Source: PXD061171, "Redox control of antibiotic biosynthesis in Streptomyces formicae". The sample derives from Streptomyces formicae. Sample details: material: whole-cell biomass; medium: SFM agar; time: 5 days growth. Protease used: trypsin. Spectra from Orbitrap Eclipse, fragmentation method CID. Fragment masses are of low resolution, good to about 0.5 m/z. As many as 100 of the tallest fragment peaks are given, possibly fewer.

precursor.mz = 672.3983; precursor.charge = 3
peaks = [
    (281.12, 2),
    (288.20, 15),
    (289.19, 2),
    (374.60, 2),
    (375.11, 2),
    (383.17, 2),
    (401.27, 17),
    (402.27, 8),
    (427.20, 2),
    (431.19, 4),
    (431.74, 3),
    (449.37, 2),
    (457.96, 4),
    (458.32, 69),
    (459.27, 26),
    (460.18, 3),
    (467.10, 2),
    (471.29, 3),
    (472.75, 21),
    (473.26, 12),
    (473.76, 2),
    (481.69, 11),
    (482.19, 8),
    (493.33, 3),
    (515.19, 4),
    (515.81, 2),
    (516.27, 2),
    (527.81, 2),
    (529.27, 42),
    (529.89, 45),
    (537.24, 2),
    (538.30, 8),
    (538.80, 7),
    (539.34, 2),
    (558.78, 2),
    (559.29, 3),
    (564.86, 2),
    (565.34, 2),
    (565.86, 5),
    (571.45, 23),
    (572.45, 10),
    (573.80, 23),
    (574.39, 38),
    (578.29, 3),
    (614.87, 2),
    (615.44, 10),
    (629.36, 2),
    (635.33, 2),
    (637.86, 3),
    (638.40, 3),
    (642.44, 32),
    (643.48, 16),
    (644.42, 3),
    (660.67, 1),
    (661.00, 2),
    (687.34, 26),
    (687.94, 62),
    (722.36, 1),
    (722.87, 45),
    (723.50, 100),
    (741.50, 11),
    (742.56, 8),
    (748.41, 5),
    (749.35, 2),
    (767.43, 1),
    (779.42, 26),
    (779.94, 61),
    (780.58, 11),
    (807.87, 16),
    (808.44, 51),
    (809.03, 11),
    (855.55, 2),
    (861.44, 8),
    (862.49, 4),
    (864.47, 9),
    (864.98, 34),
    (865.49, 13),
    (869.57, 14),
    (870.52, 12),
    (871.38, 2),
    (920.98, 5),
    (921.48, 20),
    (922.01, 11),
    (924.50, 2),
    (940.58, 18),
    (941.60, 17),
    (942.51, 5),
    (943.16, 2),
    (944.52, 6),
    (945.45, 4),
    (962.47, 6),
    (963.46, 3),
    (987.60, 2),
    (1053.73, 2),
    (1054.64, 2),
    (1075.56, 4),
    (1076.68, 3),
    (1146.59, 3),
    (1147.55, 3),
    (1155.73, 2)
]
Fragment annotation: 288.20 (y2) | 401.27 (y3) | 458.32 (y4) | 571.45 (y5) | 642.44 (y6) | 741.50 (y7) | 869.57 (y8) | 940.58 (y9) | 1053.73 (y10) | 748.41 (b5) | 861.44 (b6) | 962.47 (b7) | 1075.56 (b8) | 538.30 (b8++) | 1146.59 (b9) | 573.80 (b9++) | 637.86 (b10++) | 687.34 (b11++) | 722.87 (b12++) | 779.94 (b13++) | 808.44 (b14++) | 864.98 (b15++) | 921.48 (b16++) | 473.26 (b2-H2O) | 944.52 (b7-H2O) | 529.27 (b8-H2O++) | 459.27 (y4 iso1) | 572.45 (y5 iso1) | 643.48 (y6 iso1) | 749.35 (b5 iso1) | 862.49 (b6 iso1) | 963.46 (b7 iso1) | 1076.68 (b8 iso1)
Peptide candidates:
- (tmtpro)-N(deam)AADALTIAQVALGLLR - 0.80
- another sequence or form - 0.20